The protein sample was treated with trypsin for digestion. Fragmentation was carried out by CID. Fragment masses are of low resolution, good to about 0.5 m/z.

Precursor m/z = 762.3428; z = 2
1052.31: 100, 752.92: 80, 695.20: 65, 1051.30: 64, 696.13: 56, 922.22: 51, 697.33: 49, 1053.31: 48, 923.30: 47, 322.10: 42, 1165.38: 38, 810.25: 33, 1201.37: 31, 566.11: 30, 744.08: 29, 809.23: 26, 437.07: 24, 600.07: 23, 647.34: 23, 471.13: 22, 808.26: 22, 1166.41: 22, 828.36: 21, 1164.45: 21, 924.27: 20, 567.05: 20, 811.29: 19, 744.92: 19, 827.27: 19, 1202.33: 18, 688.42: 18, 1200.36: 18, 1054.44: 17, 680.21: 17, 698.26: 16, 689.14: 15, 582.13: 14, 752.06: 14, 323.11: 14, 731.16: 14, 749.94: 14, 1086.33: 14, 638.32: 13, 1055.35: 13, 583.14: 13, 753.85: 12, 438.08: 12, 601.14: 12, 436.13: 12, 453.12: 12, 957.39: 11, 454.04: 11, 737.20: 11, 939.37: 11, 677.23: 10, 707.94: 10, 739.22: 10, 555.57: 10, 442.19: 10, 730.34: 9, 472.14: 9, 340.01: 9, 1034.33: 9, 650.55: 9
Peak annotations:
- y2, 322.10
- y3, 437.07
- y4, 566.11
- y5, 695.20
- y6, 808.26
- y7, 923.30
- y8, 1052.31
- y9, 1165.38
- y10 2+, 647.34
- b5, 471.13
- b8, 828.36
- b9, 957.39
- b10, 1086.33
- b11, 1201.37
- y8-H2O, 1034.33
- b4-H2O, 340.01
- b5-H2O, 453.12
- b6-H2O, 582.13
- b8-H2O, 810.25
- b9-H2O, 939.37
- prec-H2O 2+, 752.92
- b5 isotope, 472.14
- y7 isotope, 924.27
- y8 isotope, 1053.31
- y9 isotope, 1166.41
- b11 isotope, 1202.33
What it could be: {"AGTQIEN(deam)IEEDFR via the M+1 peak": "90%"}
Mods: deamidation on N7
Molecular formula: C64H99N17O26
Calculated mass: 1521.6947 Da
Intensity explained: 52%
Backbone bonds with an ion: 9 of 12
Observed mass: 1522.671 Da (M+1 peak)